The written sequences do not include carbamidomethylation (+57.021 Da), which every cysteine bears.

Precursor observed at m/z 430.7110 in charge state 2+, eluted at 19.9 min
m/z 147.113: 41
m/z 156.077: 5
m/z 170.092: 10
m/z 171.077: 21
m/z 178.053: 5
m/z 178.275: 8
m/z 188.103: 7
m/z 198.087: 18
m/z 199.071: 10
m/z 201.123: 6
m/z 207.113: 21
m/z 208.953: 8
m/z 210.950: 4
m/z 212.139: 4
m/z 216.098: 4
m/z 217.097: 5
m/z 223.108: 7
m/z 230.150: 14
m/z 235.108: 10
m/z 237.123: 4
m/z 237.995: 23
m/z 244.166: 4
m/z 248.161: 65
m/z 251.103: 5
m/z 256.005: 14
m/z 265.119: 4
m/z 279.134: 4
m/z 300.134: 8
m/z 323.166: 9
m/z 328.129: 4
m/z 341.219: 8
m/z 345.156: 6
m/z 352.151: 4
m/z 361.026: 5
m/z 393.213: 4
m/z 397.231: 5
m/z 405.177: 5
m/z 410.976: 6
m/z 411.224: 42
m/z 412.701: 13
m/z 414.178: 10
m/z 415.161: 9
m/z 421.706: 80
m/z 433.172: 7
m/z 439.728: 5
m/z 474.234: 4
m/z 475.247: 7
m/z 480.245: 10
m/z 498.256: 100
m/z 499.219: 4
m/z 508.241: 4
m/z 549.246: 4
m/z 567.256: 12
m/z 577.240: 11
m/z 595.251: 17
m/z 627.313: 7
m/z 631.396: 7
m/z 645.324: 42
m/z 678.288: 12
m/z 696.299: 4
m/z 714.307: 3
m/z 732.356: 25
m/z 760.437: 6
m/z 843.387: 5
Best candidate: QSFSYTK (99%)
Chemical formula: C39H57N9O13 | Share of listed intensity explained: 68% | From protein: Zinc finger protein ZFPM2 (ZFPM2, Q8WW38) | Protein positions: 463-469 | Taxon: Homo sapiens | Residues whose order the peaks leave open: none
Interpreted peaks: y1 147.113 | a2 188.103 | b2-H2O 198.087 | b2-NH3 199.071 | int(SF-CO) 207.113 | b2 216.098 | int(SF-H2O) 217.097 | int(SY-CO) 223.108 | y2-H2O 230.150 | int(SF) 235.108 | int(YT-CO) 237.123 | y2 248.161 | int(SY) 251.103 | int(YT) 265.119 | y5^2 323.166 | b3-H2O 345.156 | int(SYT) 352.151 | y3-H2O 393.213 | y3 411.224 | parent-H2O^2 421.706 | b4-NH3 433.172 | y4-H2O 480.245 | y4 498.256 | int(FSYT) 499.219 | b5-H2O 595.251 | y5-H2O 627.313 | y5 645.324 | b6-H2O 696.299 | b6 714.307 | y6 732.356

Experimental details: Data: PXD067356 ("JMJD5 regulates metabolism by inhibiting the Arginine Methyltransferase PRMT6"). Species listed for the study: Homo sapiens and Mus musculus. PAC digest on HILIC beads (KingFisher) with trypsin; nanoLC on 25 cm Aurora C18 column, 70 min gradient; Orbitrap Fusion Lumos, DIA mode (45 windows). Experimental condition: genotype: JMJD5 wild type. Proteins were digested with trypsin. The mass spectrometer used was Orbitrap Fusion Lumos, with HCD as the fragmentation method.